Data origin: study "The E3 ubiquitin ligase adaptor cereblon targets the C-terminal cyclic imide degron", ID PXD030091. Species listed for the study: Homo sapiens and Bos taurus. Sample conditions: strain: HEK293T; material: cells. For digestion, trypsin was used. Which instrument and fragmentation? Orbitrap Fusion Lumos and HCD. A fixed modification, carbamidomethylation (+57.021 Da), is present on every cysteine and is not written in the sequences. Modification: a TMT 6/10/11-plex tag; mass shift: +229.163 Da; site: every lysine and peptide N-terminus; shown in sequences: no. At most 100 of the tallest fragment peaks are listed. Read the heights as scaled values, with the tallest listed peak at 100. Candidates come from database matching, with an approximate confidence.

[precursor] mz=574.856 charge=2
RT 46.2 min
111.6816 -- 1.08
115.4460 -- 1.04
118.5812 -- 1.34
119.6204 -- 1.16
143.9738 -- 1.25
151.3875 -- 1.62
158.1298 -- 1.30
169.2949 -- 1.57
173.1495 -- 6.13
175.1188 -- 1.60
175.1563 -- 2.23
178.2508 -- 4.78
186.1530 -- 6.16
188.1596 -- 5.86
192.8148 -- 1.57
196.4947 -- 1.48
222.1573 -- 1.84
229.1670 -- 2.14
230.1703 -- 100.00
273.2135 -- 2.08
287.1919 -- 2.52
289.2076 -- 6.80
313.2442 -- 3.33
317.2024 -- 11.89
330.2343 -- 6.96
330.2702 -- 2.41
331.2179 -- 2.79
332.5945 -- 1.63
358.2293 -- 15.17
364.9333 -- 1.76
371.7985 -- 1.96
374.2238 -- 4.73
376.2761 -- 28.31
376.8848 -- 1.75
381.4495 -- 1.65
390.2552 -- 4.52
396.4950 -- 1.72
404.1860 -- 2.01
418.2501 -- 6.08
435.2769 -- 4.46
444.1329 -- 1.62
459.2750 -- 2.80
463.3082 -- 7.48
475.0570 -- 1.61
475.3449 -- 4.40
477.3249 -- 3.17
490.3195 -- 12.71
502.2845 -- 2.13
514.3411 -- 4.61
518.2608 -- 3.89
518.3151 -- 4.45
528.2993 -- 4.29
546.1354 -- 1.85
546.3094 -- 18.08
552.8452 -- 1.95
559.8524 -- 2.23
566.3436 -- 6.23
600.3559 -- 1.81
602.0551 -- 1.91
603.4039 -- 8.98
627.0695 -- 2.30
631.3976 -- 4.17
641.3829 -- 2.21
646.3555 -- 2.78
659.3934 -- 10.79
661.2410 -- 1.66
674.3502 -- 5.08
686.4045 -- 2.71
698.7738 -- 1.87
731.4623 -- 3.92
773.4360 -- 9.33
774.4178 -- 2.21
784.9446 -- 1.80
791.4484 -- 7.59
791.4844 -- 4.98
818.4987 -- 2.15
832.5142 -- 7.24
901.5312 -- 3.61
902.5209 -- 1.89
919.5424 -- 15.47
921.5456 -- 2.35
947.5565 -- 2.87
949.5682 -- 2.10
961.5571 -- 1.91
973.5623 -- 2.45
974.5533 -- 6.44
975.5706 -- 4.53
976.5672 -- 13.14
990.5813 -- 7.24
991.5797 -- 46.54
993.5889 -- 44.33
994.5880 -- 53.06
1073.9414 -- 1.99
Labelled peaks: y1 (376.2761); y2 (490.3195); y3 (603.4039); y6 (818.4987); b1 (331.2179); b4 (546.3094); b5 (659.3934); b6 (773.4360); b4-H2O (528.2993); b5-H2O (641.3829); a4 (518.3151); a5 (631.3976); prec-NH3^2+ (566.3436); cleaved tag (230.1703)
Suggested sequence: TASGLNK [0.50] / TSGAGAVK [0.40] / none of these [0.10]
More than one peptide fits the precursor and some of the fragments.
Measured neutral mass: 1147.697 Da